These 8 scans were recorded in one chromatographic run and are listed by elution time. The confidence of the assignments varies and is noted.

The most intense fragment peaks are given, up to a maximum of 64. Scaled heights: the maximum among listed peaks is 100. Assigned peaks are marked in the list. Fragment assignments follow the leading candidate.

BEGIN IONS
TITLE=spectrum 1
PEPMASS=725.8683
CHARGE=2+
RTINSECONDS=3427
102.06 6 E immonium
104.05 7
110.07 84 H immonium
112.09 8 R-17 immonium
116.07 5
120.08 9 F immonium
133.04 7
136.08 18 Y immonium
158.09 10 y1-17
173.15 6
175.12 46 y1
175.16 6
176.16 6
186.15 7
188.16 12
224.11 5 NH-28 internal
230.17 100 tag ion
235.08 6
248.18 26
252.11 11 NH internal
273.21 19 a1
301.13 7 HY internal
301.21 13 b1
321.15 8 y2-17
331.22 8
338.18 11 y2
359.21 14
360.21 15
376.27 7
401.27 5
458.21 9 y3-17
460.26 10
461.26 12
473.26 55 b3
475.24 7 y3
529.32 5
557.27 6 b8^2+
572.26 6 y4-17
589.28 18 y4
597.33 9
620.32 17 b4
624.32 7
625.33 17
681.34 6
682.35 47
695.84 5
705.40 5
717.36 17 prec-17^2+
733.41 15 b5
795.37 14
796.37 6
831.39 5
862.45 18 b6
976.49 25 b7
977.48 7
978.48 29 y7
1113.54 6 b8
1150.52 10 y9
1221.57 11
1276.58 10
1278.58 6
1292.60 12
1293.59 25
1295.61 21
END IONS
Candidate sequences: {"(tmt)-AGDFLENHYR": "high"}
Error: +1.2 ppm
Neutral mass: 1449.722 Da
Stretches of unproven order: G2-D3

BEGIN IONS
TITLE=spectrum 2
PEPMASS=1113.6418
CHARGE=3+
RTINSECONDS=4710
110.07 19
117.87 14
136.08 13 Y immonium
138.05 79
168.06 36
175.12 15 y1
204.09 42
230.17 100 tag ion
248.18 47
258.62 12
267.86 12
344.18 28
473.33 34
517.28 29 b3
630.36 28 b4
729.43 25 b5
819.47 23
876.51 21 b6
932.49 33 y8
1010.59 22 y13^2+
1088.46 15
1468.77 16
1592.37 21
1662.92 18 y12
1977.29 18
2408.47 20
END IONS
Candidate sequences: {"(tmt)-AESLVFVQTDK(tmt)PIYK(tmt)PGQTVQFR": "fairly high"}
Error: +0.9 ppm
Protein match: Pregnancy zone protein (LOC506828, F1MJK3)
Position in protein: 120-142
Neutral mass: 3337.904 Da
Stretches of unproven order: A1-S3, V7-D10, P12-K15, P16-F22

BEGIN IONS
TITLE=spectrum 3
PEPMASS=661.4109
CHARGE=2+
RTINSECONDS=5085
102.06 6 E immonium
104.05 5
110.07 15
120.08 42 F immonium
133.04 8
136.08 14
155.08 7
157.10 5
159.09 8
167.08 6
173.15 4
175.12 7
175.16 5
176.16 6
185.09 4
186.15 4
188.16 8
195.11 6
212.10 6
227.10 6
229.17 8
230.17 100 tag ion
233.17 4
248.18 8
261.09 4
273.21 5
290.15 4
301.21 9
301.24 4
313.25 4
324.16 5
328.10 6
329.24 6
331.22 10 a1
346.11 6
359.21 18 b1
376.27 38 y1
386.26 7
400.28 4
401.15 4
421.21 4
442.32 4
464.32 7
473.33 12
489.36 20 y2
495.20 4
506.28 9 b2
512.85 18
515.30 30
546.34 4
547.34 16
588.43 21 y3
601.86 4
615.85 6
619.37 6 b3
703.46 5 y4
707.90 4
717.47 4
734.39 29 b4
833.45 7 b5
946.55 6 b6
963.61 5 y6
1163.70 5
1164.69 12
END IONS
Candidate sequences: {"(tmt)-EFLDVIK(tmt)": "high"}
Error: +1.0 ppm
Neutral mass: 1320.807 Da
Stretches of unproven order: none

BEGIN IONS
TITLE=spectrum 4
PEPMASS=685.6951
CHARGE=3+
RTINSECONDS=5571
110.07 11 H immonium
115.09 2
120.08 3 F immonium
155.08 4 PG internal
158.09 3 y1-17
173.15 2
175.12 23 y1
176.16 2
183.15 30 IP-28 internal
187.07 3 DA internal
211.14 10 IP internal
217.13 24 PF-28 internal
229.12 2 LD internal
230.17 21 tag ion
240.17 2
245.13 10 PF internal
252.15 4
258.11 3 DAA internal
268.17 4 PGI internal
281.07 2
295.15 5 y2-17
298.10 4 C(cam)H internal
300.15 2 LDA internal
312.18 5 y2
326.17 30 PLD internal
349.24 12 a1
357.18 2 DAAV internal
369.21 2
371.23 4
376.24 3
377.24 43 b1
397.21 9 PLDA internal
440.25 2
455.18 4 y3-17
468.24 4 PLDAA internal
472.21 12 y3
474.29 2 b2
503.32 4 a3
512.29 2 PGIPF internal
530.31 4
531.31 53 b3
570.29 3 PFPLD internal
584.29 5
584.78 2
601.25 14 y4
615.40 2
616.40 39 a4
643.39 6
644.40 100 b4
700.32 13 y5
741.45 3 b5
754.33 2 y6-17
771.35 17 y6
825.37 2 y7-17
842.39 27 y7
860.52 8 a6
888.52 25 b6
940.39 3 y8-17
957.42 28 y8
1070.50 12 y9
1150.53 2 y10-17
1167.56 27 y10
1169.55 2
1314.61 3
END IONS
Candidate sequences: {"(tmt)-FPGIPFPLDAAVEC(cam)HR": "high"}
Error: +1.2 ppm
Protein match: Hemopexin (HPX, Q3SZV7)
Position in protein: 137-152
Neutral mass: 2054.063 Da
Stretches of unproven order: none

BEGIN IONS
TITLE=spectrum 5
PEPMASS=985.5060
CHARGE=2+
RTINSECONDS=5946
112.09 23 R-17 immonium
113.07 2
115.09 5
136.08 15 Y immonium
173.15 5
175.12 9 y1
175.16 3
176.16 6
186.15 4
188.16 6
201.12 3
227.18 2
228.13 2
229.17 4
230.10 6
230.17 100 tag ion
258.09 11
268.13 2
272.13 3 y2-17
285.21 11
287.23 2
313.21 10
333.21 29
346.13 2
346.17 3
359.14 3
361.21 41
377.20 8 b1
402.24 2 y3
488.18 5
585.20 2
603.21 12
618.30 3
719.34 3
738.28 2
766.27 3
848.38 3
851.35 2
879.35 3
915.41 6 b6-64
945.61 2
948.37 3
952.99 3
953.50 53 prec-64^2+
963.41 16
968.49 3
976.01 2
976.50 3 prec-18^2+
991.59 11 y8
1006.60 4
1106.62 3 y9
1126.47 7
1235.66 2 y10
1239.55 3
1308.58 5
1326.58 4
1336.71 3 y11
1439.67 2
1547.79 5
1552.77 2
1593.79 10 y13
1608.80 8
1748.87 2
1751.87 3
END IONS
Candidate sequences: {"(tmt)-M(ox)PC(cam)TEDYLSLILNR": "fairly high"}
Error: +6.2 ppm
Protein match: Albumin (ALB, P02769)
Position in protein: 469-482
Neutral mass: 1968.997 Da
Stretches of unproven order: P2-C3, Y7-I11, L12-N13

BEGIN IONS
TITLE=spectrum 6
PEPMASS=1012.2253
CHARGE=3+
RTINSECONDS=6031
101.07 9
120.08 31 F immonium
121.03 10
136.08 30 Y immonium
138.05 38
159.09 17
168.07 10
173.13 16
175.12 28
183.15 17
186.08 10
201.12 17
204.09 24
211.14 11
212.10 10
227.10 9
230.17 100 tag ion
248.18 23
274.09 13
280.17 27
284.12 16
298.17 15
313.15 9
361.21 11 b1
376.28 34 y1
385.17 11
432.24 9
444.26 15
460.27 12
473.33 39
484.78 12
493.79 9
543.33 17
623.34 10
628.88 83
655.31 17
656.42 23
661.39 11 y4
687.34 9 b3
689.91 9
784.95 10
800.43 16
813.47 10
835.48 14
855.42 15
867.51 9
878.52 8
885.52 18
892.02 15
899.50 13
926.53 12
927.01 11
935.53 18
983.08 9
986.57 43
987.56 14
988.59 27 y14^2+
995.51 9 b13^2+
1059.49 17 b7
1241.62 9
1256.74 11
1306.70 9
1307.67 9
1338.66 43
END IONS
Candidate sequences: {"(tmt)-MYYSAVDPTK(tmt)DIFTGLIGPMK(tmt)": "fairly high", "(tmt)-MYYSAVDPTK(tmt)DIFTGLIGMPK(tmt)": "very low"}
The order of two neighbouring residues is in doubt.
Error: +0.4 ppm
Protein match: ferroxidase (CP, A0A3Q1NJB1)
Position in protein: 533-553
Neutral mass: 3033.654 Da
Stretches of unproven order: S4-D7, P8-F13, T14-I17, G18-M20

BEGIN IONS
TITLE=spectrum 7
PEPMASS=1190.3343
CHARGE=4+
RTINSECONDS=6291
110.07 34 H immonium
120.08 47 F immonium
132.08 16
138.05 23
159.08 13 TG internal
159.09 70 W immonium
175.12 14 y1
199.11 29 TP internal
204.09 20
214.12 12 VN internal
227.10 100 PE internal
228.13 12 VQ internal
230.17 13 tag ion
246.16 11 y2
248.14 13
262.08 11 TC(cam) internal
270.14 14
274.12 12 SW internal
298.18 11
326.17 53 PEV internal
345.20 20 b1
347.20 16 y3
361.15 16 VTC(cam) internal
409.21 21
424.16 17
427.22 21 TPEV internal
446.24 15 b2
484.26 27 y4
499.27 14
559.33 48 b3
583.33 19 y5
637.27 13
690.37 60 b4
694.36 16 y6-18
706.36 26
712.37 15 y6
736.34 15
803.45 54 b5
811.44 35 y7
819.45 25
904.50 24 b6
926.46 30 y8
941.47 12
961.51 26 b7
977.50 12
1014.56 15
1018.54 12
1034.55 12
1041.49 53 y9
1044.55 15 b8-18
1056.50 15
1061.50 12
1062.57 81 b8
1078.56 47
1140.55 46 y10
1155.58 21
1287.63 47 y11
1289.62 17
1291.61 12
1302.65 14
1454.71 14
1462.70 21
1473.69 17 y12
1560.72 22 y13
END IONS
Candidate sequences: {"(tmt)-DTLMITGTPEVTC(cam)VVVNVGH(ox)DNPEVQFSWFVDDVEVHTAR": "low", "(tmt)-DTLMITGTPEVTC(cam)VVVNVGHDNP(ox)EVQFSWFVDDVEVHTAR": "very low", "(tmt)-DTLMITGTP(ox)EVTC(cam)VVVNVGHDNPEVQFSWFVDDVEVHTAR": "very low", "(tmt)-DTLMITGTPEVTC(cam)VVVNVGHDNPEVQFSW(ox)FVDDVEVHTAR": "very low"}
Localization is not certain.
Neutral mass: 4757.308 Da

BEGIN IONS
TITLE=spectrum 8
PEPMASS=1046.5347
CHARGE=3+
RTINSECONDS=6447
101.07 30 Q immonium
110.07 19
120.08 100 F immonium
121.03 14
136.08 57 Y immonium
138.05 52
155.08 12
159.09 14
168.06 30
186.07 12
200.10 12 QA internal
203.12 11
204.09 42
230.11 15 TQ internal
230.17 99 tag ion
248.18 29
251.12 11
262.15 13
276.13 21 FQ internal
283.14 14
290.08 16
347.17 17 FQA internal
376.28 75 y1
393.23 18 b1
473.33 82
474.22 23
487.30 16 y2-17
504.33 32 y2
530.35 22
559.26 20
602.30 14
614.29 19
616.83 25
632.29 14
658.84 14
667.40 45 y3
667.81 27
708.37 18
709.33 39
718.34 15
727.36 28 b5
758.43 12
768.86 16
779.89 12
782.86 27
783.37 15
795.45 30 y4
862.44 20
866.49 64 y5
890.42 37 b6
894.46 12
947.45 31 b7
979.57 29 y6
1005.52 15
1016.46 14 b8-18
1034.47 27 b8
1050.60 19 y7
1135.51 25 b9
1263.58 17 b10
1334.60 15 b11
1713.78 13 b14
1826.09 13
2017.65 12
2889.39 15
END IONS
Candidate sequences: {"(tmt)-YYGGGYGSTQATFMVFQALAQYQK(tmt)": "high"}
Error: +2.8 ppm
Neutral mass: 3136.582 Da
Stretches of unproven order: Y2-G5, T12-M14, V15-Q17

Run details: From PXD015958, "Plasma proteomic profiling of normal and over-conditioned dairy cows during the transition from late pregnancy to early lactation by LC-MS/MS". organism=Bos taurus. Experimental condition: strain: Holstein; material: blood plasma. Proteins were cut into peptides with trypsin. The instrument in this experiment was Q Exactive Plus.